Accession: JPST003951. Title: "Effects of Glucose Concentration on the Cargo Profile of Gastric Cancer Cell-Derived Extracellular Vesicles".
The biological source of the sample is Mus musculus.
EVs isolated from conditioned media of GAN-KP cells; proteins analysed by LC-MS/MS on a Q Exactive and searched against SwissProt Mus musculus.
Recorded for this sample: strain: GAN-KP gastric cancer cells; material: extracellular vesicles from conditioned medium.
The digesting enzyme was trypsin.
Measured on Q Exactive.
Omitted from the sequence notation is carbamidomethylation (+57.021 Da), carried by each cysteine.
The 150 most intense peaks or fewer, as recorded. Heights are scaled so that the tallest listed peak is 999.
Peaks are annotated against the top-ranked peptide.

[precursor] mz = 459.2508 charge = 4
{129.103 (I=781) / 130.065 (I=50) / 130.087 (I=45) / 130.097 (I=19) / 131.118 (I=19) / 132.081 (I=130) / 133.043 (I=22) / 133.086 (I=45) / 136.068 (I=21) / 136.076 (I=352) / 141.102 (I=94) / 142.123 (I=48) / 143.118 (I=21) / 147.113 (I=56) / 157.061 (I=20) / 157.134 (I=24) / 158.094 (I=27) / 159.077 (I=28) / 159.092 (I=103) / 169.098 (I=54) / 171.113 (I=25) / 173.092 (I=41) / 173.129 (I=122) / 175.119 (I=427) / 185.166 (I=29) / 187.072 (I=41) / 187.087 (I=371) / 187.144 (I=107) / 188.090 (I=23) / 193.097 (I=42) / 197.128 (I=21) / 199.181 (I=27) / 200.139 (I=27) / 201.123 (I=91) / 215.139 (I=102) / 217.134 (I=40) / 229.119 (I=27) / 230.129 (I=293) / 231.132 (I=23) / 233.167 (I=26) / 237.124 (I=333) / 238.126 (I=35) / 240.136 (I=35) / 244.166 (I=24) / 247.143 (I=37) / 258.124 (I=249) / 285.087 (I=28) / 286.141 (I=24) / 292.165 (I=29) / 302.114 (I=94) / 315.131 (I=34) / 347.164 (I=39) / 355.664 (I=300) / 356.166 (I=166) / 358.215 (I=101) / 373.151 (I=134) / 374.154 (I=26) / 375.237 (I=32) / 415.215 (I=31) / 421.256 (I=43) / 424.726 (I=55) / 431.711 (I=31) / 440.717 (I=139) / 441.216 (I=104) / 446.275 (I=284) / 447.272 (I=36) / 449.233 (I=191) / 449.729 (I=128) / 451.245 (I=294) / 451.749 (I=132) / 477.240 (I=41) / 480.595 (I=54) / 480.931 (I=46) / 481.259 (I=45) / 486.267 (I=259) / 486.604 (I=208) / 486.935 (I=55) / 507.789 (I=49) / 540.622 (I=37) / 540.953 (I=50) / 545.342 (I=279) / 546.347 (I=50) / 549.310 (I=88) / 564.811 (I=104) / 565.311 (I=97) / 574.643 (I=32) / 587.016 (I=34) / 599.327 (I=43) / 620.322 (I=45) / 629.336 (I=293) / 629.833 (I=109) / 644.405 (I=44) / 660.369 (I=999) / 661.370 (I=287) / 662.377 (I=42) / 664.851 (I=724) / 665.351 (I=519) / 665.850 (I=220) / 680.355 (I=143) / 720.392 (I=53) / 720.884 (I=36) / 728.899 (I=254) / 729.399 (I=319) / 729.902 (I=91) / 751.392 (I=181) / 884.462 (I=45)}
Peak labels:
ion	m/z
y1 +R	175.119
y3 +GD	347.164
y6++ +VLR	358.215
y8++ +GE	451.245
y9++ +L	507.789
y10++ +N	564.811
y11++ +E	629.336
y12++ +A	664.851
y13++ +K	728.899
y13+++	486.267
y14+++ +Y	540.622
b2 +IT	215.139
y1-NH3	158.094
y5-NH3	599.327
y8-NH3	884.462
y11-H2O++	620.322
b2-H2O	197.128
a2	187.144
internal GEV	286.141
internal AEN	315.131
immonium Y	136.076
y8++ isotope	451.749
y13+++ isotope	486.604
y13+++ 2nd isotope	486.935
y14+++ isotope	540.953
y10++ isotope	565.311
y11++ isotope	629.833
y12++ isotope	665.351
y12++ 2nd isotope	665.850
y13++ isotope	729.399
y13++ 2nd isotope	729.902
Peptide call: ITYKAENLGEVLRGDR
Certainty: 99%
Modified residues: none
Calculated mass: 1832.9745 Da
Error: -0.2 ppm
Cleavages seen: 10 of 15
Organism: Mus musculus
Residues whose order the peaks leave open: I1-T2, G9-E10, V11-R13, G14-D15